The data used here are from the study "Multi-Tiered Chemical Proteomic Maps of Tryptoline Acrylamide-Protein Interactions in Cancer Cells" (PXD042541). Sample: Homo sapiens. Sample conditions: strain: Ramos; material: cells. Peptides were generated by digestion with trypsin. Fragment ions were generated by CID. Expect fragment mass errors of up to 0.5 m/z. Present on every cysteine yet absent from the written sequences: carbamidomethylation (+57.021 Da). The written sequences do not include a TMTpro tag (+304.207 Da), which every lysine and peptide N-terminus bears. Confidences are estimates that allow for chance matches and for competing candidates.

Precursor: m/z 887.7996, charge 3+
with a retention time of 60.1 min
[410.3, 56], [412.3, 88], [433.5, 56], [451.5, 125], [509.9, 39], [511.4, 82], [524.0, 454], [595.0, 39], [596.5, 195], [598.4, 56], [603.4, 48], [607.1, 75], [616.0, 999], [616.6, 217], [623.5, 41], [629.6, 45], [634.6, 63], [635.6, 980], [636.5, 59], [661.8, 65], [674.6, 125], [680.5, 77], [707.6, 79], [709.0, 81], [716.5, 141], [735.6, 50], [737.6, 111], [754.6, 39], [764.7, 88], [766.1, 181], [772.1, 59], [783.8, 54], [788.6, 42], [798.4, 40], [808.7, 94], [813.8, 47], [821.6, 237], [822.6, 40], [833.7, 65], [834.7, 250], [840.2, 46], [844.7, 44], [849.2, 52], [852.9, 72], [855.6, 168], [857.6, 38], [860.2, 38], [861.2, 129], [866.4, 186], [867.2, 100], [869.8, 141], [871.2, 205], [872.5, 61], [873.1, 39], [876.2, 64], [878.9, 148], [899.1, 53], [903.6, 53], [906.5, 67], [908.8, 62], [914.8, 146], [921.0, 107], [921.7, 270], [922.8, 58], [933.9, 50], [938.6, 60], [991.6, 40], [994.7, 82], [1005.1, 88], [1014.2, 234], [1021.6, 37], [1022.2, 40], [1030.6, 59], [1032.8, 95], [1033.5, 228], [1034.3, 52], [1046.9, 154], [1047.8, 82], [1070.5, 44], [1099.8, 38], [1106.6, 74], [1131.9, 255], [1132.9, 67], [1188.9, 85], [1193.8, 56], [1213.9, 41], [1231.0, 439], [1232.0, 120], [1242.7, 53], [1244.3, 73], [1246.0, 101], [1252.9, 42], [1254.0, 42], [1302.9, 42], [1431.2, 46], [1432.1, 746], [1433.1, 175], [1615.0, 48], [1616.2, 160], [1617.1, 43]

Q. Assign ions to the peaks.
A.
- 451.5: y1+ +K
- 635.6: y3+ +PS
- 764.7: y4+ +E
- 821.6: y5+ +G
- 1046.9: y8+ +PGA
- 524.0: y8++
- 1231.0: y10+ +PS
- 616.0: y10++
- 737.6: y13++ +GGE
- 766.1: y14++ +G
- 871.2: y16++ +PL
- 914.8: y17++ +S
- 994.7: y18++ +C
- 674.6: b4+
- 834.7: b5+ +C
- 921.7: b6+ +S
- 1131.9: b8+ +PL
- 1188.9: b9+ +G
- 1246.0: b10+ +G
- 1302.9: b11+ +G
- 1432.1: b12+ +E
- 716.5: b12++
- 1616.2: b14+ +PS
- 808.7: b14++
- 1014.2: b19++
- 1213.9: y10-NH3+
- 707.6: b12-H2O++
- 636.5: y3+ isotope
- 822.6: y5+ isotope
- 922.8: b6+ isotope
- 1047.8: y8+ isotope
- 1132.9: b8+ isotope
- 1232.0: y10+ isotope
- 1433.1: b12+ isotope
- 1617.1: b14+ isotope

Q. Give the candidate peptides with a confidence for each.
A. {"ANLACSPLGGGEPSPGAGEPSK": "99%"}

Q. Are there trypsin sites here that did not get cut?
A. No site was missed.